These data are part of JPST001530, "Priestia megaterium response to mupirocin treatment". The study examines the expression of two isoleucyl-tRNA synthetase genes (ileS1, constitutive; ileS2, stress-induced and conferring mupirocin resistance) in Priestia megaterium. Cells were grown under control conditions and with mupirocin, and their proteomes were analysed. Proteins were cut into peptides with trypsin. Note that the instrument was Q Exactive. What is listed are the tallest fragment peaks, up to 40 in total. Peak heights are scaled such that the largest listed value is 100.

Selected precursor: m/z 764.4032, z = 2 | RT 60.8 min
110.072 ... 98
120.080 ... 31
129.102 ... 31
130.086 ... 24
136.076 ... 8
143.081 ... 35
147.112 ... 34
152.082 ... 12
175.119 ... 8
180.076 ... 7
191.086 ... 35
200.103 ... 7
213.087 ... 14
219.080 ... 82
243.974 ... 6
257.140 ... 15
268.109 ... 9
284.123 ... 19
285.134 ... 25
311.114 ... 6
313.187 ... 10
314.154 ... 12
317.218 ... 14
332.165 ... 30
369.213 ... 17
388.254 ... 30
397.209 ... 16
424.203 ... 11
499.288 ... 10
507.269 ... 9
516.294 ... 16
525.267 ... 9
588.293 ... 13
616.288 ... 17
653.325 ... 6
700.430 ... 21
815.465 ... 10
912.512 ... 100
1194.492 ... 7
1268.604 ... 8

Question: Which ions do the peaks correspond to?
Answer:
m/z 147.112: y1
m/z 317.218: y3
m/z 388.254: y4
m/z 700.430: y7
m/z 815.465: y8
m/z 912.512: y9
m/z 219.080: b2
m/z 332.165: b3
m/z 616.288: b5
m/z 1268.604: b12
m/z 129.102: y1-H2O
m/z 130.086: y1-NH3
m/z 499.288: y5-NH3
m/z 314.154: b3-H2O
m/z 191.086: a2
m/z 588.293: a5
m/z 200.103: internal QA
m/z 213.087: internal PD
m/z 257.140: internal FH-CO
m/z 284.123: internal PDA
m/z 285.134: internal FH
m/z 313.187: internal AIQ
m/z 397.209: internal PDAI
m/z 525.267: internal PDAIQ
m/z 110.072: Imm-H
m/z 120.080: Imm-F

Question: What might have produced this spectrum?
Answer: SMLFHPDAIQAGIK
Certainty: very high
Next best: -

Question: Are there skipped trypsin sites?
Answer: No missed sites.

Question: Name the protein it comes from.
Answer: Cobalt-precorrin-8 methylmutase (cbiC, O87692), residues 57 to 70 (not unique: other genes encoding it, 3).